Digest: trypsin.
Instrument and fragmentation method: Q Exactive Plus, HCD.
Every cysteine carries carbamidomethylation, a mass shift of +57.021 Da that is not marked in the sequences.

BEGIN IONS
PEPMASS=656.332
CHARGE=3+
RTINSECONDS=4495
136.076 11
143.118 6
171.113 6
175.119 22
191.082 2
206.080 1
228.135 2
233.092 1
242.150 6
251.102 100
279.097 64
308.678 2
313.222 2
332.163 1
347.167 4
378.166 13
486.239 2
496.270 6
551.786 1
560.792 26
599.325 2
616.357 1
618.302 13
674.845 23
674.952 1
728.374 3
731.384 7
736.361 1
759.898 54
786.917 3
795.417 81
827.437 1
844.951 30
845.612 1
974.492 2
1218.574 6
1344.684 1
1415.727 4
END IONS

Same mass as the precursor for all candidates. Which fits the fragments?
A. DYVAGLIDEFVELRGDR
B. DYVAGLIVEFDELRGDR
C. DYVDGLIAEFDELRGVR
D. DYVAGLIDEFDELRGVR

Select A (DYVAGLIDEFVELRGDR).

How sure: 99%
Assigned peaks:
251.10 → a2
795.42 → y14++
279.10 → b2
759.90 → y13++
844.95 → y15++
560.79 → y9++
674.85 → y11++
175.12 → y1
378.17 → b3
618.30 → y10++
136.08 → imm Y
731.38 → y12++
242.15 → int AGL
496.27 → y8++
1218.57 → y10-NH3
171.11 → int VA
143.12 → int VA-CO
347.17 → y3
728.37 → y6-NH3
228.14 → int VAG
308.68 → y5++
486.24 → y4-NH3
599.33 → y5-NH3
827.44 → y7-NH3
551.79 → y9-H2O++
616.36 → y5